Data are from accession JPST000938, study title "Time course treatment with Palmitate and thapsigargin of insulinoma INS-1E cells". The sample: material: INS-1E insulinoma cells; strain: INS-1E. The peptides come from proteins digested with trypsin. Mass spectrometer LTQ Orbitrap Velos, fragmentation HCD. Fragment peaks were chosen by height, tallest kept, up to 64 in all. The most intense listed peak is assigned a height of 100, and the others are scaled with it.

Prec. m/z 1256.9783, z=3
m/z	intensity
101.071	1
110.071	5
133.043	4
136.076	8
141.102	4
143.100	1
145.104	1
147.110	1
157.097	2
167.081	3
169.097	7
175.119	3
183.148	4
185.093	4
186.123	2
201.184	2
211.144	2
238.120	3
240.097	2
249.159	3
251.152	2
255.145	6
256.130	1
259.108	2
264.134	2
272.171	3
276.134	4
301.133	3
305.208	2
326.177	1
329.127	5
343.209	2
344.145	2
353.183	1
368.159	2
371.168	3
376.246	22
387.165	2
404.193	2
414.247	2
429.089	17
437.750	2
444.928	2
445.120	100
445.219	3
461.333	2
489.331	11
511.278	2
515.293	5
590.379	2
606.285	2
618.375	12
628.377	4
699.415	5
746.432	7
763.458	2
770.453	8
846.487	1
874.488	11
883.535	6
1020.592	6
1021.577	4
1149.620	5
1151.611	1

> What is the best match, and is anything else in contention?
[iTRAQ8plex]-ALEQQFQYILDDPSPAC[Carbamidomethyl]PLEEHLAALTAAPR
Certainty: high, 99%

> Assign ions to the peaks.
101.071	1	imm(Q)
110.071	5	imm(H)
133.043	4	imm(C(cam))
136.076	8	imm(Y)
141.102	4	?
143.100	1	?
145.104	1	?
147.110	1	?
157.097	2	?
167.081	3	?
169.097	7	?
175.119	3	y1
183.148	4	?
185.093	4	?
186.123	2	?
201.184	2	?
211.144	2	?
238.120	3	int SPA-H2O
240.097	2	?
249.159	3	?
251.152	2	?
255.145	6	y2-NH3
256.130	1	int SPA
259.108	2	?
264.134	2	?
272.171	3	y2
276.134	4	?
301.133	3	?
305.208	2	tag ion
326.177	1	y3-NH3
329.127	5	int PAC[Carbamidomethyl]
343.209	2	y3
344.145	2	int LDD
353.183	1	int PSPA
368.159	2	?
371.168	3	?
376.246	22	b1
387.165	2	?
404.193	2	int QQF
414.247	2	y4
429.089	17	?
437.750	2	?
444.928	2	?
445.120	100	?
445.219	3	?
461.333	2	a2
489.331	11	b2
511.278	2	?
515.293	5	y5
590.379	2	a3
606.285	2	int PLEEH
618.375	12	b3
628.377	4	y6
699.415	5	y7
746.432	7	b4
763.458	2	?
770.453	8	y8
846.487	1	a5
874.488	11	b5
883.535	6	y9
1020.592	6	y10
1021.577	4	?
1149.620	5	b7
1151.611	1	?

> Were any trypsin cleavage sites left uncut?
Count: 0.

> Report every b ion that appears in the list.
b1, b2, b3, b4, b5 and b7.

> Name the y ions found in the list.
y1, y2, y3, y4, y5, y6, y7, y8, y9 and y10.

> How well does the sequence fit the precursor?
Theoretical m/z 1256.9785; mass error -0.1 ppm.